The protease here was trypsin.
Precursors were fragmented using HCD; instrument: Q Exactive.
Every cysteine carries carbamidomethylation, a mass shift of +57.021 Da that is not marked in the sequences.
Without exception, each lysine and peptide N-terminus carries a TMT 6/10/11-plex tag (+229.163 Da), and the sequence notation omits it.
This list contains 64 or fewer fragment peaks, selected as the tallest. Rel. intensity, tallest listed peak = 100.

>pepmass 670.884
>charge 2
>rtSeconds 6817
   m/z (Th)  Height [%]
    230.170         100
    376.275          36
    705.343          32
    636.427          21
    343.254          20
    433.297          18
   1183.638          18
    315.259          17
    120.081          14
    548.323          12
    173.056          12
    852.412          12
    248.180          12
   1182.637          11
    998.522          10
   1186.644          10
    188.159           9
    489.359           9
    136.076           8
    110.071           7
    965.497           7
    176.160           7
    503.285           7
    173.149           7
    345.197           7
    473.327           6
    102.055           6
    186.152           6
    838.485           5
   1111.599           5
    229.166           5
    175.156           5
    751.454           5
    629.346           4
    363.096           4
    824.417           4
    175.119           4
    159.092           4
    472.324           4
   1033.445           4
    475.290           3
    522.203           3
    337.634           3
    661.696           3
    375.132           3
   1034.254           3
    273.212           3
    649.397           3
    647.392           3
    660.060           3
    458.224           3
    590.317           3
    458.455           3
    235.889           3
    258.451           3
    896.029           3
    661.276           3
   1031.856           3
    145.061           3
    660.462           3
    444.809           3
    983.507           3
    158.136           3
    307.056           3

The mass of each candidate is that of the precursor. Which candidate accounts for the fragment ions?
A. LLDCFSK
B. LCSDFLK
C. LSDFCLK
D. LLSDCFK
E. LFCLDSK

B, namely LCSDFLK. Counting the matched b and y ions gives 4 for A, 12 for B, 7 for C, 4 for D and 4 for E.

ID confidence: 99%
Interpreted peaks: 230.170 is cleaved tag | 376.275 is y(1) | 705.343 is b(4) | 636.427 is y(3) | 343.254 is b(1) | 315.259 is a(1) | 120.081 is immonium F | 852.412 is b(5) | 998.522 is y(6) | 489.359 is y(2) | 965.497 is b(6) | 503.285 is b(2) | 838.485 is y(5) | 751.454 is y(4) | 363.096 is int(CSD) | 824.417 is a(5) | 475.290 is a(2) | 590.317 is b(3)